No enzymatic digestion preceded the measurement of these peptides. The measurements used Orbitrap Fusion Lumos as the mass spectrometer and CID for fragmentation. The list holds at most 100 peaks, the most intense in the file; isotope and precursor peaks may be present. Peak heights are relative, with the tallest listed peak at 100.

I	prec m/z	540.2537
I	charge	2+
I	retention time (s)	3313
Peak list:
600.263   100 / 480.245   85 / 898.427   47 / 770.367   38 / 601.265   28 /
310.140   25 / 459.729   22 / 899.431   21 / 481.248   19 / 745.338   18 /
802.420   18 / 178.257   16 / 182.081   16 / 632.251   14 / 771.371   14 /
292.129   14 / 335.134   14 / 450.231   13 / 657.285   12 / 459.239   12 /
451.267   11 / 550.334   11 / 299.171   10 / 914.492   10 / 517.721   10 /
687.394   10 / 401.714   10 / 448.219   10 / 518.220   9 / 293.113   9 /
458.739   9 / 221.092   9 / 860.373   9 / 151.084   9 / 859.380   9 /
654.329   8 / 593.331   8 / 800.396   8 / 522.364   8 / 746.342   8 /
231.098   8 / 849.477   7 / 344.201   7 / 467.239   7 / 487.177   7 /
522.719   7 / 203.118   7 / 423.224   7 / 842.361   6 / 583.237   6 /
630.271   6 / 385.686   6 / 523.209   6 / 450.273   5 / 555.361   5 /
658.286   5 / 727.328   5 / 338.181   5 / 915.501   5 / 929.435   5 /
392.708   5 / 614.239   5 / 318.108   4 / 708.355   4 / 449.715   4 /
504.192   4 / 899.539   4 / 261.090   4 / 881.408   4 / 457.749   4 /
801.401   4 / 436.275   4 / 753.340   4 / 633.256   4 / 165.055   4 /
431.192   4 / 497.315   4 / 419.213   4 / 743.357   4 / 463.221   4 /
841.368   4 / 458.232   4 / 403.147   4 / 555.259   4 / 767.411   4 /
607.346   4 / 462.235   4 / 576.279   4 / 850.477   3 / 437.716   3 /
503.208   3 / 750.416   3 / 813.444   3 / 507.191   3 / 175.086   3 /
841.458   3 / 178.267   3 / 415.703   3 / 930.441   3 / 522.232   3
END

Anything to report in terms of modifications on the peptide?
No modification to report.

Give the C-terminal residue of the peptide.
Y = tyrosine.

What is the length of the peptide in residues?
Peptide length = 9 residues.

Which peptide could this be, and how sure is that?
* NEQDLGIQY | 99%

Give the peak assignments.
b(5) (600.26), y(4) (480.25), b(8) (898.43), b(7) (770.37), b(5) M+1 (601.27), y(2) (310.14), b(8) M+1 (899.43), y(4) M+1 (481.25), y(1) (182.08), b(7) M+1 (771.37), y(2)-H2O (292.13), b(6) (657.29), int. GIQ (299.17), y(2)-NH3 (293.11), y(5) (593.33), b(4) (487.18), y(3) (423.22), b(5)-NH3 (583.24), b(6) M+1 (658.29), y(6) (708.36), b(8)-NH3 (881.41), b(7)-NH3 (753.34), y(4)-NH3 (463.22), y(4)-H2O (462.24)

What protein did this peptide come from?
Catenin alpha-1 (CTNNA1, P35221), residues 169 to 177.

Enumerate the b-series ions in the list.
b4, b5, b6, b7 and b8.

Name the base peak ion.
m/z 600.263 is due to b(5), that is, the first 5 residues (NEQDL), charge 1+.

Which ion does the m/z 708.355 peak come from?
The peak at m/z 708.355 is y(6): the last 6 residues (DLGIQY), charge 1+.